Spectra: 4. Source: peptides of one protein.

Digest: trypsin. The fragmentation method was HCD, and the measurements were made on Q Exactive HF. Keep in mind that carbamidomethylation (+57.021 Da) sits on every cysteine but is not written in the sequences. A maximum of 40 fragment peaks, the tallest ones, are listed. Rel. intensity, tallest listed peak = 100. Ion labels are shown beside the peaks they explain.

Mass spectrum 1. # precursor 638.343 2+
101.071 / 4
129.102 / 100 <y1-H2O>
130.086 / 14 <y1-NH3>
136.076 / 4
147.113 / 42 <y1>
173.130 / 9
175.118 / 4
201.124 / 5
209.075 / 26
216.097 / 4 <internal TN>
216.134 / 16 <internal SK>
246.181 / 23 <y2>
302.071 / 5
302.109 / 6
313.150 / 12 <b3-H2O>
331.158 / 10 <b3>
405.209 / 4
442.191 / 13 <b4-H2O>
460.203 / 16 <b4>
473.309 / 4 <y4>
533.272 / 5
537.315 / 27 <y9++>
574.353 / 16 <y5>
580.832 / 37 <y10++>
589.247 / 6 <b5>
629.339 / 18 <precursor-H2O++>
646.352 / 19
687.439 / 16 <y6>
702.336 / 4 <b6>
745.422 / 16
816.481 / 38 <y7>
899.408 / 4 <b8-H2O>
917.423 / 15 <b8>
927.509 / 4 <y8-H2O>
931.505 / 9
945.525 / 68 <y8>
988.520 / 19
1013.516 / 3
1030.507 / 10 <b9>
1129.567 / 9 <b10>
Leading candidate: DSKEEITNLVK, 0.99

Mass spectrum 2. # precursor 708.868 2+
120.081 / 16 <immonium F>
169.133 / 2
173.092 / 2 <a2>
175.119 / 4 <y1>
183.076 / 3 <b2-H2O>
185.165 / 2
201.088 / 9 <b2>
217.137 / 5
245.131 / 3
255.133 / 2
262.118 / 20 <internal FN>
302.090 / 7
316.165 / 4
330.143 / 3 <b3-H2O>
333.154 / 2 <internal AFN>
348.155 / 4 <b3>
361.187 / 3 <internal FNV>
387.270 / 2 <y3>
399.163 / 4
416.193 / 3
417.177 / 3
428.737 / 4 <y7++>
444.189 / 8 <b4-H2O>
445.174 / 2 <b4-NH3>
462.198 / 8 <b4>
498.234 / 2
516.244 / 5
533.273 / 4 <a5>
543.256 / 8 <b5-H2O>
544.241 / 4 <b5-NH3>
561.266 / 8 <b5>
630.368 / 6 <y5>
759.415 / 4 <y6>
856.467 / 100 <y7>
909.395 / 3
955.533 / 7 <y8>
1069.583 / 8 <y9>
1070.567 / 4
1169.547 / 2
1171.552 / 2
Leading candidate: EAFNVPEGWVLR, 0.99

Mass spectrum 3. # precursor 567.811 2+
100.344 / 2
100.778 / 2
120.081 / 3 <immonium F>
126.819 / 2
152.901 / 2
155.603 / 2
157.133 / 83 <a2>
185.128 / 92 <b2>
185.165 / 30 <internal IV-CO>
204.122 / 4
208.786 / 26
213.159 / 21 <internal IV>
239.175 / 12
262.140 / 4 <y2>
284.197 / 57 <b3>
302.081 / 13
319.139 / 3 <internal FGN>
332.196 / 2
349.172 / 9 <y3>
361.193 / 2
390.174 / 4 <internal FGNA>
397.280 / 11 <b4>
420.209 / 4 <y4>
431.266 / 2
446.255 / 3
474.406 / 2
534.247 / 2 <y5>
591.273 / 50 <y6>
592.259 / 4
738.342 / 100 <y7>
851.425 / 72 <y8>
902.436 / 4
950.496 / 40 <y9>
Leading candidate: AIVLFGNASDK, 0.99

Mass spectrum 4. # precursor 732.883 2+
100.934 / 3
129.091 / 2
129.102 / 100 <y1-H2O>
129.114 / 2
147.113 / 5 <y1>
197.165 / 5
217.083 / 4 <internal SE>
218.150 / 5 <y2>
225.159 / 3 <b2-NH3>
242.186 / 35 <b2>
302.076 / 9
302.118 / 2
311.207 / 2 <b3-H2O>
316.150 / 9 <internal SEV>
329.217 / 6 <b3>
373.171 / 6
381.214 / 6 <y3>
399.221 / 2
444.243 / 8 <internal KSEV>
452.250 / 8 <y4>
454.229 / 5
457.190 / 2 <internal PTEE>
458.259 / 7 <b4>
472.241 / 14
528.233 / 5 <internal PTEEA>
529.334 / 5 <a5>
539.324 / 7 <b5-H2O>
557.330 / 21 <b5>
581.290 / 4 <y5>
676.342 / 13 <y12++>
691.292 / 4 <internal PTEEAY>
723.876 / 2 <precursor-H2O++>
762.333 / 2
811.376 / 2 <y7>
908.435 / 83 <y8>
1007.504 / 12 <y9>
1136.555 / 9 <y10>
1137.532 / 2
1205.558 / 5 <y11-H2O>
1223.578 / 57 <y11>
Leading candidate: LKSEVPTEEAYAK, 0.99

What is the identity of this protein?
Nitroreductase (BSQ49_00535, A0A3Q8CAT6, Liquorilactobacillus hordei).

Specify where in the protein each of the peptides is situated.
DSKEEITNLVK (24-34), AIVLFGNASDK (51-61), LKSEVPTEEAYAK (70-82), EAFNVPEGWVLR (161-172).

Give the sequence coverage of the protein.
47 of 201 residues, which is 23%.